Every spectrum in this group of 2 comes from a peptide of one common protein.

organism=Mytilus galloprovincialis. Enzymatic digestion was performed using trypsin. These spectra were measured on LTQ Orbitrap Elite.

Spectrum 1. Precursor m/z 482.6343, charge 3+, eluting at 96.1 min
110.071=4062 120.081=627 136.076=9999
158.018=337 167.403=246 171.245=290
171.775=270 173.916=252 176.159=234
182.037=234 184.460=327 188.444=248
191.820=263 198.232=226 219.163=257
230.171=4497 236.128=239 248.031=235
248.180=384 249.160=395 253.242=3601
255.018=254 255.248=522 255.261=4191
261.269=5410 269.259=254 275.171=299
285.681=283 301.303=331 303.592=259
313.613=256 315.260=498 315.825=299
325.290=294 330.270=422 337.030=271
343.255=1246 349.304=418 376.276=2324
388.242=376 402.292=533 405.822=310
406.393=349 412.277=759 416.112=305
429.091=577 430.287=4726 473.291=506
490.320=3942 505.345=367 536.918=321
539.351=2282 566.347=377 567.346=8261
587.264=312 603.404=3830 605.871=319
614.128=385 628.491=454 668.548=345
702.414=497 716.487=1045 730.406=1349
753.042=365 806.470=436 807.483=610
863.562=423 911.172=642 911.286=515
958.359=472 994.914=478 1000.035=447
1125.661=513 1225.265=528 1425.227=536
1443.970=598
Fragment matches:
- 376.276: y(1) +K(+229.16)
- 490.320: y(2) +N
- 603.404: y(3) +I
- 716.487: y(4) +I
- 343.255: b(1) +(+229.16)-I
- 430.287: b(2) +S
- 567.346: b(3) +H
- 730.406: b(4) +Y
- 473.291: y(2)-NH3
- 412.277: b(2)-H2O
- 275.171: b(3)-H2O++
- 315.260: a(1)
- 402.292: a(2)
- 539.351: a(3)
- 702.414: a(4)
- 110.071: imm. H
- 136.076: imm. Y
- 230.171: intact tag
Top candidate: (+229.16)-ISHYIINK(+229.16) - confident, 99%

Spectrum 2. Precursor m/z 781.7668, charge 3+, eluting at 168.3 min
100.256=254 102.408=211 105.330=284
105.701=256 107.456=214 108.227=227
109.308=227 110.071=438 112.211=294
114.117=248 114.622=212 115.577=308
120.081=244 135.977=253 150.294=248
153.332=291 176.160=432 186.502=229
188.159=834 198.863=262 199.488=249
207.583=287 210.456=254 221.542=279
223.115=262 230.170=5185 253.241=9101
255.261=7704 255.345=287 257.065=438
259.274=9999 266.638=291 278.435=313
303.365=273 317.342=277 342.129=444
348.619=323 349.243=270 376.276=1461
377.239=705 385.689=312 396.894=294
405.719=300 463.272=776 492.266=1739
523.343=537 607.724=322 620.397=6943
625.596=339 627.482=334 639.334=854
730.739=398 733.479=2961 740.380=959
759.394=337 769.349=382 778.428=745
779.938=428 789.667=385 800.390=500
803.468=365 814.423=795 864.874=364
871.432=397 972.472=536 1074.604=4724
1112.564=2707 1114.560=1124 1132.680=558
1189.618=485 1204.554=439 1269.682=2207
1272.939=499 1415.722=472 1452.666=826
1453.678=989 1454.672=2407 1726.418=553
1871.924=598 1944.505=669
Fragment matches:
- 376.276: y(1) +K(+229.16)
- 523.343: y(2) +F
- 620.397: y(3) +P
- 733.479: y(4) +L
- 1074.604: y(7) +PED
- 377.239: b(1) +(+229.16)-F
- 492.266: b(2) +D
- 639.334: b(3) +F
- 740.380: b(4) +T
- 1269.682: b(7) +GK(+229.16)D
- 349.243: a(1)
- 342.129: internal DPE
- 120.081: imm. F
- 230.170: intact tag
Top candidate: (+229.16)-FDFTGK(+229.16)DPEDLPFK(+229.16) - confident, 99%

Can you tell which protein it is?
Proto-oncogene C-crk (MGAL_10B014423, A0A8B6EKI7).

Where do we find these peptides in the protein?
ISHYIINK (58-65), FDFTGKDPEDLPFK (115-128).

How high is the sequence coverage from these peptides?
22 of 391 residues, which is 6%.